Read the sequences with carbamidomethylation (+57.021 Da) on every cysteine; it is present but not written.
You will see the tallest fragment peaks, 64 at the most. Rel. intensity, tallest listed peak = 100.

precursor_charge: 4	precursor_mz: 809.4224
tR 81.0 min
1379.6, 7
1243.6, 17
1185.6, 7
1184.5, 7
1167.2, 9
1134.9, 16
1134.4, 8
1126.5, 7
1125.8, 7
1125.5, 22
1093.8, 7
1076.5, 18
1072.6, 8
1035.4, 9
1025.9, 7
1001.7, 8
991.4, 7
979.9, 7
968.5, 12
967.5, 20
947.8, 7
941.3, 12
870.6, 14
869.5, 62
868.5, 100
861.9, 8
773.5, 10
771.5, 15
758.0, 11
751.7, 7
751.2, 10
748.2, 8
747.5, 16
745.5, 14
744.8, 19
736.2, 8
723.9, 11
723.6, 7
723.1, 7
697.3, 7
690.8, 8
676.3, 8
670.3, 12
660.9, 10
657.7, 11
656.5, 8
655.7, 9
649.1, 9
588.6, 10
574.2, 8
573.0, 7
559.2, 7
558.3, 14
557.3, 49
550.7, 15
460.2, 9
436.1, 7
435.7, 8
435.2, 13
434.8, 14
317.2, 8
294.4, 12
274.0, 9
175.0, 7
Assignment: NMATRPYSIHAHGVKTESSTVVPTLPGEVR 99%
Modified residues: none; Calculated monoisotopic mass: 3233.6615 Da; Intensity explained: 45%; Cleavages seen: 10 of 29; Taxon: Mus musculus; Measured neutral mass: 3233.660 Da; Stretches of unproven order: N1-A3, T4-R5, P6-T20, G27-V29
Ion assignments: 175.0 [y1] | 460.2 [y4] | 557.3 [y5] | 670.3 [y6] | 771.5 [y7] | 868.5 [y8] | 434.8 [y8 2+] | 967.5 [y9] | 317.2 [b3] | 574.2 [b5] | 723.9 [b20 3+] | 1134.9 [b21 2+] | 1076.5 [b20-NH3 2+ or b20-H2O 2+] | 558.3 [y5 13C] | 869.5 [y8 13C] | 968.5 [y9 13C]

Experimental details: Material from Mus musculus was analysed. Proteins were proteolysed with trypsin. Fragment tolerance: 0.5 m/z.